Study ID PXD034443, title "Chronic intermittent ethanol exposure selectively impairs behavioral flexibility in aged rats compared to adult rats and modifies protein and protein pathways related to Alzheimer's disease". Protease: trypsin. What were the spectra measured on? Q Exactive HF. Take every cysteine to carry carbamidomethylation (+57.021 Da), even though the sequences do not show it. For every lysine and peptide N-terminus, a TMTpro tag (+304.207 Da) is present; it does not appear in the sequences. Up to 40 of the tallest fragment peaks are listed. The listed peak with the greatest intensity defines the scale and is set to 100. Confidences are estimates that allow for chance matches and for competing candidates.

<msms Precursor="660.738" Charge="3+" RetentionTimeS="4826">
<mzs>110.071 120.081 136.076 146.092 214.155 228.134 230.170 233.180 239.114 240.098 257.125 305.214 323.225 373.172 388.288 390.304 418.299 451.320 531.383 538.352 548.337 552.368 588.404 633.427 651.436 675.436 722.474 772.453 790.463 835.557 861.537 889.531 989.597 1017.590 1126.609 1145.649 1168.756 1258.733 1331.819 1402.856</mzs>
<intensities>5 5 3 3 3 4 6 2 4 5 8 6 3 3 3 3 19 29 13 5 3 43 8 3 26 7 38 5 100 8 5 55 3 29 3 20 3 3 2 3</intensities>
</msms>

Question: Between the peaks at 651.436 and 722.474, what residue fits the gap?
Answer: Here the gap is 71.038, a match for alanine (A) with its residue mass of 71.037.

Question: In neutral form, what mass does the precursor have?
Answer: It is 1979.192 Da, since (m/z − 1.00728) × 3 gives that value.

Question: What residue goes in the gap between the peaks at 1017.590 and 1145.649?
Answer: Delta = 128.059; match: glutamine (Q) (residue mass 128.059).

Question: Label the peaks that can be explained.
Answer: 451.320 = y1, 552.368 = y2, 651.436 = y3, 722.474 = y4, 835.557 = y5, 418.299 = b1, 531.383 = b2, 588.404 = b3, 675.436 = b4, 790.463 = b5, 889.531 = b6, 1017.590 = b7, 1145.649 = b8, 1258.733 = b9, 633.427 = y3-H2O, 772.453 = b5-H2O, 390.304 = a1, 861.537 = a6, 989.597 = a7, 228.134 = int(VQ), 257.125 = int(QQ), 373.172 = int(LGSD), 305.214 = intact tag

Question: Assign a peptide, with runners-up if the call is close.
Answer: ILGSDVQQIAVTK (confidence 99%)

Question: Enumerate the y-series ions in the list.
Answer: y1, y2, y3, y4 and y5.

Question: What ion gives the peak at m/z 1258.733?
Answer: At m/z 1258.733 the ion is b9, which denotes the first 9 residues (ILGSDVQQI), charge 1+.

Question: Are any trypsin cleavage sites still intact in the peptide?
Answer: There are none.

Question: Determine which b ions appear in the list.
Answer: b1, b2, b3, b4, b5, b6, b7, b8 and b9.